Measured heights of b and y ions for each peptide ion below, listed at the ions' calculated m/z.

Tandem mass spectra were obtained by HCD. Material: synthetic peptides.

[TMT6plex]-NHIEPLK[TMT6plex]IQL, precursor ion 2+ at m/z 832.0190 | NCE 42
BEGIN PEAKS
- 344.213 (80) "b1"
- 481.272 (100) "b2"
- 594.356 (40) "b3"
- 645.900 (19) "b7²⁺"
- 702.442 (3) "b8²⁺"
- 723.399 (45) "b4"
- 730.502 (14) "y4"
- 820.451 (5) "b5"
- 843.586 (4) "y5"
- 933.536 (7) "b6"
- 940.639 (34) "y6"
- 1069.682 (13) "y7"
- 1182.766 (5) "y8"
- 1319.825 (2) "y9"
END PEAKS

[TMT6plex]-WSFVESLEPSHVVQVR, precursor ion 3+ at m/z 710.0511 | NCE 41
BEGIN PEAKS
- 175.119 (29) "y1"
- 274.187 (7) "y2"
- 369.224 (20) "y6²⁺"
- 402.246 (12) "y3"
- 412.741 (8) "y7²⁺"
- 416.250 (24) "b1"
- 461.267 (7) "y8²⁺"
- 501.314 (52) "y4"
- 503.282 (43) "b2"
- 600.383 (53) "y5"
- 650.350 (100) "b3"
- 737.442 (20) "y6"
- 749.418 (63) "b4"
- 824.474 (24) "y7"
- 878.461 (61) "b5"
- 921.526 (82) "y8"
- 965.493 (47) "b6"
- 1050.569 (15) "y9"
- 1078.577 (6) "b7"
- 1163.653 (3) "y10"
- 1207.620 (8) "b8"
- 1250.685 (3) "y11"
- 1379.728 (2) "y12"
END PEAKS

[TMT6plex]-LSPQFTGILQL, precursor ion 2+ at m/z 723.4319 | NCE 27
BEGIN PEAKS
- 260.160 (54) "y2"
- 343.254 (3) "b1"
- 373.245 (35) "y3"
- 430.286 (10) "b2"
- 543.350 (3) "y5"
- 644.398 (5) "y6"
- 655.398 (19) "b4"
- 802.466 (25) "b5"
- 903.514 (24) "b6"
- 960.535 (89) "b7"
- 1073.619 (100) "b8"
- 1186.703 (68) "b9"
END PEAKS